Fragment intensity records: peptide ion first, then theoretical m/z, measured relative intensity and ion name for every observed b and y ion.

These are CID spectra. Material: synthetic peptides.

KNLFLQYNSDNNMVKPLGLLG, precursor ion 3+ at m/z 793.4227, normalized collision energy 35
1. 503.298, int 20 b4
2. 569.366, int 80 y6
3. 612.306, int 10 b10(2+)
4. 616.382, int 50 b5
5. 669.328, int 20 b11(2+)
6. 679.361, int 10 y13(2+)
7. 697.461, int 130 y7
8. 726.349, int 80 b12(2+)
9. 736.382, int 20 y14(2+)
10. 744.440, int 50 b6
11. 817.914, int 30 y15(2+)
12. 841.404, int 170 b14(2+)
13. 881.943, int 40 y16(2+)
14. 905.451, int 60 b15(2+)
15. 907.504, int 30 b7
16. 927.570, int 40 y9
17. 938.485, int 30 y17(2+)
18. 1010.520, int 60 b17(2+)
19. 1012.019, int 30 y18(2+)
20. 1021.547, int 20 b8
21. 1039.030, int 100 b18(2+)
22. 1041.613, int 10 y10
23. 1095.572, int 999 b19(2+)
24. 1223.605, int 10 b10

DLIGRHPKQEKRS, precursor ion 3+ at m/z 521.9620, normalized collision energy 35
1. 229.118, int 90 b2
2. 262.151, int 20 y2
3. 324.177, int 20 y5(2+)
4. 342.202, int 20 b3
5. 346.696, int 30 b6(2+)
6. 388.225, int 30 y6(2+)
7. 390.246, int 250 y3
8. 436.751, int 769 y7(2+)
9. 459.269, int 200 b8(2+)
10. 505.281, int 90 y8(2+)
11. 555.325, int 80 b5
12. 583.331, int 30 y9(2+)
13. 587.820, int 310 b10(2+)
14. 611.842, int 909 y10(2+)
15. 647.347, int 320 y5
16. 651.867, int 20 b11(2+)
17. 668.384, int 999 y11(2+)
18. 692.384, int 559 b6
19. 729.918, int 30 b12(2+)
20. 775.442, int 30 y6
21. 872.495, int 30 y7
22. 917.532, int 10 b8

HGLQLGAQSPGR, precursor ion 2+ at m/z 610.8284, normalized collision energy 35
1. 175.119, int 22 y1
2. 195.088, int 225 b2
3. 303.672, int 22 b6(2+)
4. 308.172, int 157 b3
5. 329.193, int 213 y3
6. 339.190, int 34 b7(2+)
7. 393.217, int 22 y8(2+)
8. 416.225, int 236 y4
9. 436.230, int 292 b4
10. 457.246, int 79 y9(2+)
11. 495.262, int 22 b10(2+)
12. 523.773, int 22 b11(2+)
13. 542.299, int 45 y11(2+)
14. 544.284, int 146 y5
15. 549.314, int 573 b5
16. 615.321, int 22 y6
17. 672.342, int 999 y7
18. 677.373, int 79 b7
19. 785.426, int 561 y8
20. 805.432, int 213 b8
21. 892.464, int 191 b9
22. 913.485, int 471 y9
23. 1026.569, int 550 y10
24. 1046.538, int 45 b11
25. 1083.591, int 483 y11

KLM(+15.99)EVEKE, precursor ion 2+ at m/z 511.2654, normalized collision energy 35
1. 148.060, int 60 y1
2. 242.186, int 50 b2
3. 259.636, int 60 b4(2+)
4. 276.155, int 350 y2
5. 389.222, int 120 b3
6. 390.676, int 20 y6(2+)
7. 405.198, int 130 y3
8. 437.739, int 110 b7(2+)
9. 447.218, int 440 y7(2+)
10. 504.266, int 180 y4
11. 518.264, int 50 b4
12. 617.333, int 330 b5
13. 633.309, int 100 y5
14. 746.375, int 999 b6
15. 780.344, int 210 y6
16. 874.470, int 430 b7
17. 893.428, int 330 y7

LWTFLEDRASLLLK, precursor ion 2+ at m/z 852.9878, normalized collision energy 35
1. 260.197, int 90 y2
2. 300.171, int 70 b2
3. 373.281, int 130 y3
4. 401.218, int 90 b3
5. 458.285, int 10 y8(2+)
6. 486.365, int 80 y4
7. 522.806, int 30 y9(2+)
8. 531.274, int 40 b8(2+)
9. 548.287, int 30 b4
10. 566.793, int 30 b9(2+)
11. 573.397, int 70 y5
12. 579.348, int 50 y10(2+)
13. 610.309, int 140 b10(2+)
14. 644.434, int 170 y6
15. 652.882, int 230 y11(2+)
16. 661.371, int 90 b5
17. 666.851, int 180 b11(2+)
18. 703.406, int 500 y12(2+)
19. 723.393, int 150 b12(2+)
20. 779.935, int 60 b13(2+)
21. 790.413, int 70 b6
22. 796.446, int 140 y13(2+)
23. 800.535, int 929 y7
24. 905.440, int 200 b7
25. 915.562, int 240 y8
26. 1044.605, int 270 y9
27. 1061.542, int 110 b8
28. 1132.579, int 100 b9
29. 1157.689, int 240 y10
30. 1219.611, int 270 b10
31. 1304.757, int 260 y11
32. 1332.695, int 679 b11
33. 1405.805, int 300 y12
34. 1445.779, int 999 b12
35. 1558.863, int 619 b13

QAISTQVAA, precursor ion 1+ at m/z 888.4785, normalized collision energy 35
1. 313.187, int 21 b3
2. 388.219, int 32 y4
3. 400.219, int 32 b4
4. 489.267, int 32 y5
5. 501.267, int 64 b5
6. 576.299, int 159 y6
7. 629.325, int 244 b6
8. 689.383, int 117 y7
9. 728.394, int 999 b7
10. 799.431, int 924 b8

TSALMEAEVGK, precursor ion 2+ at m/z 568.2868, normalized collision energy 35
1. 189.087, int 90 b2
2. 204.134, int 110 y2
3. 260.124, int 200 b3
4. 303.203, int 130 y3
5. 373.208, int 250 b4
6. 382.186, int 20 y7(2+)
7. 432.245, int 170 y4
8. 474.247, int 100 y9(2+)
9. 503.282, int 230 y5
10. 504.249, int 220 b5
11. 517.763, int 20 y10(2+)
12. 632.325, int 559 y6
13. 633.291, int 250 b6
14. 704.328, int 90 b7
15. 763.365, int 999 y7
16. 833.371, int 110 b8
17. 876.450, int 360 y8
18. 932.439, int 190 b9
19. 947.487, int 500 y9
20. 989.461, int 50 b10
21. 1034.519, int 20 y10

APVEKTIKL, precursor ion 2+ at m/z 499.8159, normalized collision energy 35
1. 169.097, int 36 b2
2. 260.197, int 48 y2
3. 268.166, int 36 b3
4. 373.281, int 36 y3
5. 397.208, int 36 b4
6. 415.771, int 416 y7(2+)
7. 434.269, int 999 b8(2+)
8. 464.297, int 357 y8(2+)
9. 474.329, int 36 y4
10. 525.303, int 12 b5
11. 602.424, int 36 y5
12. 626.351, int 24 b6
13. 731.466, int 83 y6
14. 739.435, int 83 b7
15. 830.535, int 83 y7
16. 867.530, int 178 b8

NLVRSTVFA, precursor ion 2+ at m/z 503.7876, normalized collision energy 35
1. 228.134, int 140 b2
2. 237.123, int 480 y2
3. 242.156, int 280 b4(2+)
4. 285.672, int 30 b5(2+)
5. 327.203, int 310 b3
6. 336.192, int 50 y3
7. 340.690, int 20 y6(2+)
8. 385.730, int 70 b7(2+)
9. 390.224, int 40 y7(2+)
10. 437.239, int 200 y4
11. 446.766, int 240 y8(2+)
12. 459.264, int 909 b8(2+)
13. 483.304, int 210 b4
14. 524.271, int 40 y5
15. 570.336, int 20 b5
16. 671.383, int 90 b6
17. 680.373, int 230 y6
18. 770.452, int 999 b7
19. 779.441, int 450 y7
20. 892.525, int 10 y8
21. 917.520, int 30 b8